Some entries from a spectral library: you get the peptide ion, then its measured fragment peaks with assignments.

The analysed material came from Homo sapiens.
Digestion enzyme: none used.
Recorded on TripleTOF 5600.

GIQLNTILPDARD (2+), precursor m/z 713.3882
110.0720 / 289
201.1060 / 316
223.1460 / 192
257.1840 / 195
262.1220 / 196
299.1670 / 232 = b3
361.1800 / 717 = y3
367.2190 / 205
386.1740 / 188
393.2490 / 208
413.1450 / 193
476.2200 / 215 = y4
553.2700 / 217
556.2080 / 218
573.2610 / 915 = y5
595.3180 / 227
668.3090 / 441
686.3460 / 999 = y6
699.3830 / 236
723.4070 / 239 = b7-NH3
772.2170 / 187
799.4270 / 368 = y7
900.4860 / 765 = y8
906.3060 / 191
937.3140 / 323
996.5120 / 198 = y9-H2O
997.4640 / 264 = y9-NH3
1014.5300 / 803 = y9
1043.4810 / 201
1109.5900 / 412 = y10-H2O
1127.6010 / 552 = y10
1133.4449 / 207
1136.6560 / 346 = b11
1195.7120 / 494
1213.6050 / 213
1306.5660 / 220
1491.5990 / 232
1752.8440 / 327
1797.6121 / 254
1842.6851 / 257
Reliability: confident, 99%